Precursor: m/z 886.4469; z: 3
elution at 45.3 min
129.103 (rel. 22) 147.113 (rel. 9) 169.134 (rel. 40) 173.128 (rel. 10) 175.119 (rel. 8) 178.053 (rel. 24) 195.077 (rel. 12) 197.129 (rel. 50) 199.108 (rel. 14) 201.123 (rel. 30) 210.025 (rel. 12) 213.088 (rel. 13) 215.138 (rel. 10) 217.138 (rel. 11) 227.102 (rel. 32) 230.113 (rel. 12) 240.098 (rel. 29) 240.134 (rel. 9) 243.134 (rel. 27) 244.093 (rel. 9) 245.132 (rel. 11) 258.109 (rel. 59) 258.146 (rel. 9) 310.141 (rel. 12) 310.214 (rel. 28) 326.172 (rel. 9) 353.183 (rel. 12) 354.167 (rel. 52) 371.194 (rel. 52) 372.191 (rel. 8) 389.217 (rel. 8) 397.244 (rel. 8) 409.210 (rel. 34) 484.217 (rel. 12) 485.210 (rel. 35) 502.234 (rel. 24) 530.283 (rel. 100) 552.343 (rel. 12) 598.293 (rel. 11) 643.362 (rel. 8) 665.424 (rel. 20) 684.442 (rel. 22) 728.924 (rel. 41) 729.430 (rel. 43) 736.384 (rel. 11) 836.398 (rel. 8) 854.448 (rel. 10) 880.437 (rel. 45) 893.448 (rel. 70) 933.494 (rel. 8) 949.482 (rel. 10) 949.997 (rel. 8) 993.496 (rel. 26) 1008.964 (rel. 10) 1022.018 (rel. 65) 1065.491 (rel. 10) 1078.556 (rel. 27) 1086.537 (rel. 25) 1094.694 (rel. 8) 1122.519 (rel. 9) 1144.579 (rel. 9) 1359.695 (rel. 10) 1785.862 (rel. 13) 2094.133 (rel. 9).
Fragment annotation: [(147.113, "y1"), (389.217, "y3"), (836.398, "y7"), (949.482, "y8"), (1086.537, "y9"), (1785.862, "y16"), (893.448, "y16^2"), (949.997, "y17^2"), (993.496, "y18^2"), (1022.018, "y19^2"), (1078.556, "y20^2"), (258.109, "b2"), (371.194, "b3"), (502.234, "b4"), (129.103, "y1-H2O"), (258.146, "y2-NH3"), (372.191, "y3-NH3"), (240.098, "b2-H2O"), (353.183, "b3-H2O"), (354.167, "b3-NH3"), (484.217, "b4-H2O"), (485.210, "b4-NH3"), (598.293, "b5-NH3"), (854.448, "b8-H2O"), (230.113, "a2"), (880.437, "precursor-H2O^3"), (173.128, "int(SI-CO)"), (199.108, "int(PE-CO)"), (201.123, "int(SI)"), (215.138, "int(EL-CO)"), (217.138, "int(LM-CO)"), (227.102, "int(PE)"), (243.134, "int(EL)"), (244.093, "int(EN)"), (245.132, "int(LM)")]
Possible sequences:
  QELMIGSIPETVSSVHLENGFNQK | secure
Modifications: none
Calculated monoisotopic mass: 2656.3167 Da
Intensity explained: 58%
Bonds covered: 12 of 23
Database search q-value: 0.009
From protein: FNIP repeat-containing protein (DDB_G0283195, Q1ZXF9)
Protein positions: 927-950
Precursor neutral mass: 2656.319 Da
Residues whose order the peaks leave open: Q1-E2, P9-V15, E18-F21, N22-Q23

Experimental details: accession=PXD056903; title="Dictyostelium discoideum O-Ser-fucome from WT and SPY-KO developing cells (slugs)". The sample was obtained from Dictyostelium discoideum. The sample: strain: AX3; genotype: wild type; treatment: immunoprecipitation with anti-O-Ser-fucose antibody; extract: anti-FOS immunoprecipitate. Digestion enzyme: trypsin. Spectra were recorded on Q Exactive Plus using HCD fragmentation.